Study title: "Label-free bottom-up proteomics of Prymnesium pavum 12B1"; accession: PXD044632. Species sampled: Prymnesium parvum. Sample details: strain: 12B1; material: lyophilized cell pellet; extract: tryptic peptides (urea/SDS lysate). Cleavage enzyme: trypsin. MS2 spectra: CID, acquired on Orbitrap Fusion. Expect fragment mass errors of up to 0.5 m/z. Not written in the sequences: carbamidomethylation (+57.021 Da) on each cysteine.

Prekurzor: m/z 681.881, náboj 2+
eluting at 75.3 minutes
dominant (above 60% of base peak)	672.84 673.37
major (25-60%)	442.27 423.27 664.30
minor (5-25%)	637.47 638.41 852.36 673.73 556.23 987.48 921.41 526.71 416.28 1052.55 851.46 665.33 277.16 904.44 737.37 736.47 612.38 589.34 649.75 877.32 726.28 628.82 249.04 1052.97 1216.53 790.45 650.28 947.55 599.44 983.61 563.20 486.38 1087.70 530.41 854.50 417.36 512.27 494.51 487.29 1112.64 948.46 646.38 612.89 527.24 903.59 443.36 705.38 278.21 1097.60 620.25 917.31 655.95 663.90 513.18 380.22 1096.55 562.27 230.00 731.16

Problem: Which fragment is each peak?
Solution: 249.04 = b2-H2O; 380.22 = b3; 442.27 = y4; 443.36 = y4 M+1; 612.38 = y6; 620.25 = b5-H2O; 672.84 = precursor-H2O(2+); 790.45 = b7-H2O; 854.50 = y8; 903.59 = b8-H2O; 921.41 = b8; 983.61 = y9; 1096.55 = y10; 1216.53 = b11

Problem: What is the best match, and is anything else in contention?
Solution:
1. EHLEELGIPVVK 0.99

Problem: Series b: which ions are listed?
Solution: b3, b8 and b11.